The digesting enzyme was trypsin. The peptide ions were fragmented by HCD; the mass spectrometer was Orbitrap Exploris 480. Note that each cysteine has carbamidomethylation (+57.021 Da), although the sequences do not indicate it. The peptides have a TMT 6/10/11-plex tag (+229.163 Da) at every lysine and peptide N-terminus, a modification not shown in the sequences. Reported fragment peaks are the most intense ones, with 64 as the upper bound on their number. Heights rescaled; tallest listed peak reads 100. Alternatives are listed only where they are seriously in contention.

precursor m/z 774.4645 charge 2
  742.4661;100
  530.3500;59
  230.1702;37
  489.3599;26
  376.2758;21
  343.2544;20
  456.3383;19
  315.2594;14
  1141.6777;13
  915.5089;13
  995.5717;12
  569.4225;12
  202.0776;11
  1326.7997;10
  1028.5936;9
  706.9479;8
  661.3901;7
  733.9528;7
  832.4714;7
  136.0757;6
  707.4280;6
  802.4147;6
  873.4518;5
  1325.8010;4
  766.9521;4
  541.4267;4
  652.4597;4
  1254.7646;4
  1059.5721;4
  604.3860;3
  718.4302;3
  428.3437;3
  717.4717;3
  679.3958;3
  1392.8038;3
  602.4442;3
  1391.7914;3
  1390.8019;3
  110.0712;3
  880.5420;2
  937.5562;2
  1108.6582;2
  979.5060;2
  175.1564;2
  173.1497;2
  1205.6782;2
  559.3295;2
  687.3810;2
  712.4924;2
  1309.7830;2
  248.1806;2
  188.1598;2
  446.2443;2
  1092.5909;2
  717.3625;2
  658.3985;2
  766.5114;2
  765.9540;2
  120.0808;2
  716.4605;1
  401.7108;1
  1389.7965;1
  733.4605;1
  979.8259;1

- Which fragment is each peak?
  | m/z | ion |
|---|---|
| 742.4661 | p-64^2 |
| 230.1702 | tag ion |
| 489.3599 | y2 |
| 376.2758 | y1 |
| 343.2544 | b1 |
| 456.3383 | b2 |
| 315.2594 | a1 |
| 1141.6777 | y8-64 |
| 915.5089 | y6-64 |
| 995.5717 | b7-64 |
| 569.4225 | b3 |
| 1028.5936 | y7-64 |
| 832.4714 | y5 |
| 541.4267 | a3 |
| 652.4597 | b4-64 |
| 1059.5721 | b7 |
| 604.3860 | y3 |
| 718.4302 | y4 |
| 428.3437 | a2 |
| 880.5420 | b6-64 |
| 1108.6582 | b8-64 |
| 979.5060 | y6 |
| 1205.6782 | y8 |
| 1092.5909 | y7 |
| 765.9540 | p-17^2 |
| 716.4605 | b4 |

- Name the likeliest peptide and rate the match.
  ILLM[Oxidation]NNDLK (secure)